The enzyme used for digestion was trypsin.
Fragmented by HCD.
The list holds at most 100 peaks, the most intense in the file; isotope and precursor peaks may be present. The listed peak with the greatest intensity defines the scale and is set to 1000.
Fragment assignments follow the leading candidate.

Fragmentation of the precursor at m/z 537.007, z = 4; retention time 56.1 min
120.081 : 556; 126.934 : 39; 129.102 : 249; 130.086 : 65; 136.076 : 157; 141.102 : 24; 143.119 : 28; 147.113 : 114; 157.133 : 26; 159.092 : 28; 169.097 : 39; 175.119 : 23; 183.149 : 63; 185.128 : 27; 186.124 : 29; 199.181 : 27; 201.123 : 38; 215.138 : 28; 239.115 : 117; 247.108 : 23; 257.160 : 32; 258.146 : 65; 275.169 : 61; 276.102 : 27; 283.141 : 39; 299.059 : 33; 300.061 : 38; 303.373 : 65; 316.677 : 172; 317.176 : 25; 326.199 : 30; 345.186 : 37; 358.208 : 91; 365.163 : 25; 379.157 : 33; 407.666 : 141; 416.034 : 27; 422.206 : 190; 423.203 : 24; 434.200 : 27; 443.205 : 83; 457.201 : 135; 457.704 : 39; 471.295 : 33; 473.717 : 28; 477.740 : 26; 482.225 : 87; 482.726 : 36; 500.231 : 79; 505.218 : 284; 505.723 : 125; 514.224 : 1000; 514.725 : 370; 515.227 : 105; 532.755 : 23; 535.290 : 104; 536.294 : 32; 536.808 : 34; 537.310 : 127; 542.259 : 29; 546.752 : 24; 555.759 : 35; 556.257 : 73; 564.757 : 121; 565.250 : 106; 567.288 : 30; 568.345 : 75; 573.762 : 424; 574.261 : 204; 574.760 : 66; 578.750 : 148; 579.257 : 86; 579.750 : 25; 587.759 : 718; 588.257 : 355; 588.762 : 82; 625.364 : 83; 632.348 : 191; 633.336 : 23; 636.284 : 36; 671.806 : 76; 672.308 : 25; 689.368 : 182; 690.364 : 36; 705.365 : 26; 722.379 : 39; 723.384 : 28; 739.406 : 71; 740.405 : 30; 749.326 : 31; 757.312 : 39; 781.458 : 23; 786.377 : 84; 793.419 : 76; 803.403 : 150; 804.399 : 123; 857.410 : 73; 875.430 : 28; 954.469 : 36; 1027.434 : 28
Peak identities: 120.081 (Imm-F), 129.102 (y1-H2O), 130.086 (y1-NH3), 141.102 (int(PA-CO)), 147.113 (y1), 169.097 (int(PA)), 239.115 (b2), 257.160 (y2-H2O), 258.146 (y2-NH3), 275.169 (y2), 276.102 (int(M[+15.9949]Q)), 283.141 (int(PAN)), 316.677 (y5++), 317.176 (y5++ M+1), 345.186 (y6++), 358.208 (y3-CH4SO), 379.157 (b6++), 407.666 (b7++), 422.206 (y3), 457.201 (b8++), 457.704 (b8++ M+1), 471.295 (y4-CH4SO), 477.740 (y9-NH3++), 505.218 (b14+++), 514.224 (b9++), 514.725 (b9++ M+1), 515.227 (b9++ M+2), 532.755 (p-NH3++++), 535.290 (y4), 536.294 (y4 M+1), 568.345 (y5-CH4SO), 578.750 (b10-H2O++), 579.257 (b10-H2O++ M+1), 587.759 (b10++), 588.257 (b10++ M+1), 588.762 (b10++ M+2), 625.364 (y6-CH4SO), 632.348 (y5), 636.284 (b11++), 671.806 (b12++), 672.308 (b12++ M+1), 689.368 (y6), 739.406 (y7-CH4SO), 740.405 (y7-CH4SO M+1), 757.312 (b6), 786.377 (y7-NH3), 803.403 (y7), 804.399 (y7 M+1), 857.410 (y8-NH3), 954.469 (y9-NH3), 1027.434 (b9)
Putative peptide: HTSM[+15.9949]FHGVNFPANGPIM[+15.9949]QK, near certain, 99%
Chemical formula: C94H141N27O27S2; Bond coverage: 14 of 18; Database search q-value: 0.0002; Neutral mass: 2143.999 Da